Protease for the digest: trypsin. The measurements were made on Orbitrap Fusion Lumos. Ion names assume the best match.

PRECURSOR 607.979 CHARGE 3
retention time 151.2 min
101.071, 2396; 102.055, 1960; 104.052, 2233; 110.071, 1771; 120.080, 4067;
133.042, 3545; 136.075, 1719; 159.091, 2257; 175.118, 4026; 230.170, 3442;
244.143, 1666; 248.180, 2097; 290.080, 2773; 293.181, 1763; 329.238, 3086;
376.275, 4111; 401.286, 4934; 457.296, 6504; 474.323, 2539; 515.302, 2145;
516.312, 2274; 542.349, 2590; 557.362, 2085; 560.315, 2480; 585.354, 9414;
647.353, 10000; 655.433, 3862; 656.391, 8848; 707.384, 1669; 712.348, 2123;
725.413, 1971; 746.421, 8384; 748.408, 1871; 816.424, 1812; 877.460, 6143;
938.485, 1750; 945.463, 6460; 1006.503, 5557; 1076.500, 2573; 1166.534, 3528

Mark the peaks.
y1 +R 175.118; y3 +IL 401.286; y4 +D 516.312; y5 +M 647.353; y6 +V 746.421; y7 +M 877.460; y8 +E 1006.503; y9 +C(cam) 1166.534; b1 +(tmt)-V 329.238; b2 +Q 457.296; b3 +Q 585.354; b4 +A 656.391; b5 +C(cam) 816.424; b6 +E 945.463; b7 +M 1076.500; a3 557.362; int C(cam)E 290.080; imm Q 101.071; imm E 102.055; imm M 104.052; imm C(cam) 133.042; whole tag 230.170

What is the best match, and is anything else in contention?
(tmt)-VQQAC(cam)EMVMDILR, 99%